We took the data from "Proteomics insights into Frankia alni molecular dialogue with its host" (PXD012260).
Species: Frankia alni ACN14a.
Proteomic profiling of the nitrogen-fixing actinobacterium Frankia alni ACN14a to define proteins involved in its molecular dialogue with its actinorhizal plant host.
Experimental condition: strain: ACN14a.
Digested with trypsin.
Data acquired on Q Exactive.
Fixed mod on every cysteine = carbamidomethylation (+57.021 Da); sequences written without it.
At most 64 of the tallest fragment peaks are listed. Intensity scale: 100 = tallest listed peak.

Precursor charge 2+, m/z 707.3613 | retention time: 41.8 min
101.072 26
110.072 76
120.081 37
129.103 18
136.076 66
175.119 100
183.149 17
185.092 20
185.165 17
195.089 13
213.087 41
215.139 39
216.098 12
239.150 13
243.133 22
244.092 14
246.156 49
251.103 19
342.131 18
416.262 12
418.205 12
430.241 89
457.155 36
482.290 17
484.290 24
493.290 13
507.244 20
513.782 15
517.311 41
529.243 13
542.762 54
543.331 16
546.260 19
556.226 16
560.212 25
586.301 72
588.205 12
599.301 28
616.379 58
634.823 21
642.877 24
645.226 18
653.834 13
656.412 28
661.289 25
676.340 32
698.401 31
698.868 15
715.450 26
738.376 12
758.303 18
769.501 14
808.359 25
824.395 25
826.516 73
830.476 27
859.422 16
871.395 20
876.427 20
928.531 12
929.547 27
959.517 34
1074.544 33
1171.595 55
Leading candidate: DYDGHGLLIPTGR
Reliability: 0.98
PTMs: none | Molecular formula: C62H96N18O20 | Calculated mass: 1412.7048 Da | Mass error: +2.3 ppm | Matched intensity: 31% | Bonds covered: 7 of 12 | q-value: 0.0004 | From protein: Leu/Ile/Val/Thr-binding protein putative signal peptide (FRAAL1482, Q0RQN5) | Precursor neutral mass: 1412.708 Da
Peak annotations:
110.072	imm. H
136.076	imm. Y
175.119	y1
251.103	a2
430.241	y4
482.290	y9^2+
543.331	y5
560.212	a5
588.205	b5
645.226	b6
656.412	y6
769.501	y7
826.516	y8
871.395	b8
Likely also present: LEPDEDVVTAAVR/2 at m/z 707.36, with b2 243.133, y4 416.262, y5 517.311, y6 616.379, y7 715.450, y8 830.476, y9 959.517, y10 1074.544, y11 1171.595